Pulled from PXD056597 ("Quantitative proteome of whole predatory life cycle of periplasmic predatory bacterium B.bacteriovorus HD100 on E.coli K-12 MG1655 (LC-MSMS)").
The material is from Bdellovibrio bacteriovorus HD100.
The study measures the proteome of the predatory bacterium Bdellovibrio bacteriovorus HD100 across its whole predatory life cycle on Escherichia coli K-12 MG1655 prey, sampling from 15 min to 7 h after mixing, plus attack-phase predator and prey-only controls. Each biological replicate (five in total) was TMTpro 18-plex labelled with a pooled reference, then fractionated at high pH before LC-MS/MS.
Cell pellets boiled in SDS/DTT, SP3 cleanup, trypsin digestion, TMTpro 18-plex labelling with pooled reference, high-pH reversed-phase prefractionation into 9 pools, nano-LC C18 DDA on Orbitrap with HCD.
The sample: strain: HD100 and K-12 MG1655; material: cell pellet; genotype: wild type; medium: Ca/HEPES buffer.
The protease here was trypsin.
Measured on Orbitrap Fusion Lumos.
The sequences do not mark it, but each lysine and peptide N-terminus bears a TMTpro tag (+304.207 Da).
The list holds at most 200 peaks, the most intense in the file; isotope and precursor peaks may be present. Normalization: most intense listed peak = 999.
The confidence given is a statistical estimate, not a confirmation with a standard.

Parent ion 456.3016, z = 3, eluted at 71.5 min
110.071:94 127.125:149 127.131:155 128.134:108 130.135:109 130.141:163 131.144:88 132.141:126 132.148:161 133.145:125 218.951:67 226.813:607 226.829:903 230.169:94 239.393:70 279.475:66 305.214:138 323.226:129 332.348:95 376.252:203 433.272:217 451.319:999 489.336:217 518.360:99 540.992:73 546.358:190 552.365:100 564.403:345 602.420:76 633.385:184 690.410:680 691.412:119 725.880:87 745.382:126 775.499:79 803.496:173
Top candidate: AGLSGLIK (confidence 0.99)
PTMs: only the fixed ones
Molecular formula: C50[13C]14H113N11[15N]4O16
Share of listed intensity explained: 62%
Fragment ions:
127.125  reporter ion
127.131  reporter ion
128.134  reporter ion
130.135  reporter ion
130.141  reporter ion
131.144  reporter ion
132.141  reporter ion
132.148  reporter ion
133.145  reporter ion
305.214  intact tag
376.252  b1
433.272  b2
451.319  y1
518.360  a3
546.358  b3
564.403  y2
633.385  b4
690.410  b5
691.412  b5 13C
775.499  a6
803.496  b6